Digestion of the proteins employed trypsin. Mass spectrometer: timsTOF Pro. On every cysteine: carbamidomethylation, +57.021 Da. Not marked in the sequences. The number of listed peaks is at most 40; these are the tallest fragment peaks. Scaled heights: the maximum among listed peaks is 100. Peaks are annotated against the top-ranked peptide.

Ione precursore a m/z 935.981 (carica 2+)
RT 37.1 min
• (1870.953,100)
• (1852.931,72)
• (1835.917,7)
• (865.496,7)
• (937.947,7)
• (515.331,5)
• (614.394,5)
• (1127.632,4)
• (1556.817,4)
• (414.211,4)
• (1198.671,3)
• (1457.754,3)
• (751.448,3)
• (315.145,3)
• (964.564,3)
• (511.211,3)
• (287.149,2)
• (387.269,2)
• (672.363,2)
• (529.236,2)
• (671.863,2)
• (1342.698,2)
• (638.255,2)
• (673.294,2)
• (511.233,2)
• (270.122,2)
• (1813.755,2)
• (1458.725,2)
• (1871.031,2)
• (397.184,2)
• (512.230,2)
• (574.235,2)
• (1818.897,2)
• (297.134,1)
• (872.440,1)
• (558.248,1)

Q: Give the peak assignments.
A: y3 (387.269); y4 (515.331); y5 (614.394); y6 (751.448); y7 (865.496); y8 (964.564); y9 (1127.632); y10 (1198.671); y12 (1342.698); y12 2+ (671.863); y13 (1457.754); y14 (1556.817); b2 (315.145); b3 (414.211); b4 (529.236); b6 (673.294); b2-H2O (297.134); b3-NH3 (397.184); b4-H2O (511.233); a2 (287.149); prec (1870.953); y12 2+ 13C (672.363)

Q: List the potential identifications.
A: QWVDGSAYVNHVQLVR
Probability: 0.99
Could also be: none close

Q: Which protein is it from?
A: Fumarylacetoacetase superfamily protein (CCNA_02614, A0A0H3CB03), residues 79 to 94.